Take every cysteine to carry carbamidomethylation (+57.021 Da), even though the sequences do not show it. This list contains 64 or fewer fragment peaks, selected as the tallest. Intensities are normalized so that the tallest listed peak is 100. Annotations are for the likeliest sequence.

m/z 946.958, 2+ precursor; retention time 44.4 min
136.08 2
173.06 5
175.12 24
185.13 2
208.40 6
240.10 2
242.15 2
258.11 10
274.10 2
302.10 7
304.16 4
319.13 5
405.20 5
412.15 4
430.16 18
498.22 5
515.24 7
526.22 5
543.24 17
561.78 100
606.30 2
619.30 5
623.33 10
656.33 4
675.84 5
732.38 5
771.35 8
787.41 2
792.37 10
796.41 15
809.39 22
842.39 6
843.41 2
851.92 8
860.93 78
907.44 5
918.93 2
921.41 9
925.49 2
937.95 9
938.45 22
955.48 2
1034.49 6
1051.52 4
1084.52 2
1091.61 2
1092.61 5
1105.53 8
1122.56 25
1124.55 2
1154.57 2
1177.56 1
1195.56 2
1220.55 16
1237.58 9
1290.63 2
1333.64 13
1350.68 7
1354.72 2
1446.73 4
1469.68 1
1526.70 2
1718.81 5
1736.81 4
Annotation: imm(Y) 136.08, b2 173.06, y1 175.12, int. AL 185.13, int. EQ-H2O 240.10, int. QI 242.15, int. EQ 258.11, a3 274.10, b3 302.10, y2 304.16, b4-H2O 412.15, b4 430.16, b5-NH3 526.22, b5 543.24, y9++ 561.78, y4-NH3 606.30, y10++ 619.30, y4 623.33, b6 656.33, y11++ 675.84, y12++ 732.38, b7 771.35, y13-H2O++ 787.41, y6-NH3 792.37, y13++ 796.41, y6 809.39, b8 842.39, y14-H2O++ 851.92, y14++ 860.93, y7-NH3 921.41, prec-H2O++ 937.95, y7 938.45, b9 955.48, y8-NH3 1034.49, y8 1051.52, b10 1084.52, y9-NH3 1105.53, y9 1122.56, y10-NH3 1220.55, y10 1237.58, y11-NH3 1333.64, y11 1350.68, y12-NH3 1446.73, b15 1718.81
Assignment: GDEQIIDALEGEYRER (prob. 99%)
Elemental formula: C79H125N23O31
Theoretical neutral mass: 1891.8912 Da
Matched intensity: 89%
Bond coverage: 12 of 15
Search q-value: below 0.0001
Measured neutral mass: 1891.901 Da

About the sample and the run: Taxonomy: Burkholderia sp. H5.7(2011). Sample conditions: strain: SRS-46; genome: SAMN08567954; material: cells; treatment: untreated (no uranium); dose: 0 µM uranium; time: 1 day; medium: 4 M medium with 0.04% yeast extract. Proteins were digested with trypsin. Data acquired on Q Exactive.